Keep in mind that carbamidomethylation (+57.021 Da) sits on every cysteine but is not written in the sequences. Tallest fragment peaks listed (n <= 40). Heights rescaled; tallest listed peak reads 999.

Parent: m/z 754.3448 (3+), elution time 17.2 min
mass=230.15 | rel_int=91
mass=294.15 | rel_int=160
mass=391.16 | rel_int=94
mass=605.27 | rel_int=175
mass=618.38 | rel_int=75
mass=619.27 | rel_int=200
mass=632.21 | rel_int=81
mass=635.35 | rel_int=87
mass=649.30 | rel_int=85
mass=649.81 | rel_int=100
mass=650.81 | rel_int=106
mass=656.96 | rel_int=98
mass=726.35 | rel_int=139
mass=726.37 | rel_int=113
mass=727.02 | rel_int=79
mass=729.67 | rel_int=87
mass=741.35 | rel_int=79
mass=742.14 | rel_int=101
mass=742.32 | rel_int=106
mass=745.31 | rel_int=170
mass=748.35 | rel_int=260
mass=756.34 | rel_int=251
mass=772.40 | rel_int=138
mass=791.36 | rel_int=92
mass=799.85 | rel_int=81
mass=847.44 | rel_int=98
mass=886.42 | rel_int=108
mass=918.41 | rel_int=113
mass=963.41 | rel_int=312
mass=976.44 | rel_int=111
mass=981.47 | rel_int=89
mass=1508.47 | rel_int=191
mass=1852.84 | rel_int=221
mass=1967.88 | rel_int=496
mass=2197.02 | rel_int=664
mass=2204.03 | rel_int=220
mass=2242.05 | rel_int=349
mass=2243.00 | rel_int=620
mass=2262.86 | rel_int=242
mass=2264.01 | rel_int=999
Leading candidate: SRYEQSPDHHHDHLIDM(+15.99)K
Confidence: fairly high, 90%
PTMs: oxidation on M17
Elemental formula: C95H141N31O32S
Theoretical neutral mass: 2260.0080 Da
Precursor error: +2.0 ppm
Explained intensity: 30%
Protein's organism: Caulobacter vibrioides
Observed mass: 2260.013 Da
Residues whose order the peaks leave open: S1-D8, H11-D12, M17-K18
Fragment annotation:
1967.88,b16
963.41,b8
748.35,precursor-H2O^3
1852.84,b15
619.27,b10^2
745.31,b12^2
294.15,y2
772.40,y6
918.41,b15-NH3^2
649.81,y10^2
391.16,y3-H2O
635.35,y5

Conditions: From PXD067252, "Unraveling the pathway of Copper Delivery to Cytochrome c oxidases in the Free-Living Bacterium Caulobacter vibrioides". The sample analysed here came from Caulobacter vibrioides NA1000. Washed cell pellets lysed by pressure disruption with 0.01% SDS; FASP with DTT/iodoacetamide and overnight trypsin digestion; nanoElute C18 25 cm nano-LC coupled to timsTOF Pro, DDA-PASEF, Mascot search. Conditions of this sample: strain: NA1000; material: whole cells. Proteolysis: trypsin. Acquired on timsTOF Pro.